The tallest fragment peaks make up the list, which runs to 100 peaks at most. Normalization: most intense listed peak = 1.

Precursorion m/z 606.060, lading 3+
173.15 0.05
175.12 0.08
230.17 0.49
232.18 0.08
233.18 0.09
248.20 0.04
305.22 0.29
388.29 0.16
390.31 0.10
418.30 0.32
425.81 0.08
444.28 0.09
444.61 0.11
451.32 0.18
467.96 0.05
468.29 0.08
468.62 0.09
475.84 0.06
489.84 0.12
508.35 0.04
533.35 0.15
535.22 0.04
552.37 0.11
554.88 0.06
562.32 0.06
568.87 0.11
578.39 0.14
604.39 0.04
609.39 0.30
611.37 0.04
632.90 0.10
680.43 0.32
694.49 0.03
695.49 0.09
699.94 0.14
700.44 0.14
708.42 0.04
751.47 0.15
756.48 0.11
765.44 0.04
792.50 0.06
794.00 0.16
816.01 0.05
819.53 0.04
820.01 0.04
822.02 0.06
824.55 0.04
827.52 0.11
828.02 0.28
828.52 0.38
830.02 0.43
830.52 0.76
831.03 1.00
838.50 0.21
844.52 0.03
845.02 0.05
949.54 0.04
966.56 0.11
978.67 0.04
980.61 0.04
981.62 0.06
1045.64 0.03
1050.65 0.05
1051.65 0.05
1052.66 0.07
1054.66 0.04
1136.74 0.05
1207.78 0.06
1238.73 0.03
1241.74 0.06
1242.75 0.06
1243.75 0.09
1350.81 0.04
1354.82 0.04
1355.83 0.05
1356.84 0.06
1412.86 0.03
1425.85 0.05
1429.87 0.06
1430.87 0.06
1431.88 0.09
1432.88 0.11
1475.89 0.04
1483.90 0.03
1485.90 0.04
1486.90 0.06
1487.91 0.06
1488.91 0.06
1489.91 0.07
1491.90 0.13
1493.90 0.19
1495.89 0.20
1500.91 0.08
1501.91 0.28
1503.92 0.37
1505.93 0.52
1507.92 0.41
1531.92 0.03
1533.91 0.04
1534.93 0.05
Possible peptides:
  (tmtpro)-IK(tmtpro)QSAAGTK(tmtpro) (confidence 99%)
Chemical formula: C62[13C]21H145N15[15N]6O22
Share of listed intensity explained: 25%
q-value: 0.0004
Protein: ATP-dependent 6-phosphofructokinase, muscle type (Pfkm, P47857)
Location: 556-564
Measured neutral mass: 1815.158 Da
Residues the ladder does not order: none
Peak annotations:
ion	m/z
cleaved tag	305.22
a1+	390.31
b1+	418.30
b2++	425.81
y1+	451.32
b3++	489.84
b4++	533.35
y2+	552.37
b5++	568.87
b6++	604.39
y3+	609.39
b7++	632.90
y4+	680.43
y8++	699.94
y8++ isotope	700.44
y5+	751.47
y6+	838.50
y7-NH3+	949.54
y7+	966.56
b3+	978.67
b5+	1136.74
b6+	1207.78

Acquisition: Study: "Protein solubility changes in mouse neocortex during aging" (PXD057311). The sample was obtained from Mus musculus. Conditions of this sample: run type: fraction series; material: neocortex; fraction: basic pH fraction 30. Proteins were cut into peptides with trypsin. Instrument: Orbitrap Exploris 480 (fragmentation by HCD).